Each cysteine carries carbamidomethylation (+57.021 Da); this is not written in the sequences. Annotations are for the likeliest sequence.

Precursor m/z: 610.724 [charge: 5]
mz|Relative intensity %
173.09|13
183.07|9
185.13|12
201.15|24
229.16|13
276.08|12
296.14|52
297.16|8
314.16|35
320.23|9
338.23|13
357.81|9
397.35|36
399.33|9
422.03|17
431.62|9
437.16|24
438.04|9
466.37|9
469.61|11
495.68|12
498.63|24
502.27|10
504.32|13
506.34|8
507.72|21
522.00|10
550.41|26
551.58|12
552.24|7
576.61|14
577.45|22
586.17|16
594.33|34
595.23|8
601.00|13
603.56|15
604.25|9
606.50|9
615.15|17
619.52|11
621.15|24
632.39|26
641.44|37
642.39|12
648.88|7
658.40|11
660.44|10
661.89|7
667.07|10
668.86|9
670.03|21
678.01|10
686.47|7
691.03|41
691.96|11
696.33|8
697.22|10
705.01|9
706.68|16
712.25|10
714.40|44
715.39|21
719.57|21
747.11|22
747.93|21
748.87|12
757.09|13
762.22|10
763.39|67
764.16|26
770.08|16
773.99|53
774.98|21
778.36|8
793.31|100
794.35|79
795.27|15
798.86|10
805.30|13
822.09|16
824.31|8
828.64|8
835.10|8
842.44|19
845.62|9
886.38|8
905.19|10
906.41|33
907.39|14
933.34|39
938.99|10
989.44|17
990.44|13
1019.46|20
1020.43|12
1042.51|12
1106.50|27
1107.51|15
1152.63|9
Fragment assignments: {"714.40": "y6", "691.03": "y11++", "641.44": "y10++", "550.41": "b5", "437.16": "b4", "201.15": "b2", "715.39": "y6 13C", "842.44": "y7", "989.44": "y8", "504.32": "y4", "338.23": "b3", "173.09": "a2", "990.44": "y8 13C", "276.08": "y2", "551.58": "b5 13C", "1042.51": "b9", "522.00": "b9++", "678.01": "b12++", "1152.63": "y9", "438.04": "b4 13C"}
Interpretation: ISHVLPEEHPTNTTLVEYFKPIVEEK 99%
Molecular formula: C140H217N33O43
Share of listed intensity explained: 21%
Taxon: Filifactor alocis

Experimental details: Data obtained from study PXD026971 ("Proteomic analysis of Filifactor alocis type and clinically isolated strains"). This sample is of Filifactor alocis origin. Experimental condition: material: cells; medium: fastidious anaerobe agar; time: 3 days; extract: tryptic digest (PreOmics iST). Digestion: trypsin. Acquired on Orbitrap Fusion with HCD. The fragment scans are low resolution (about ±0.5 m/z).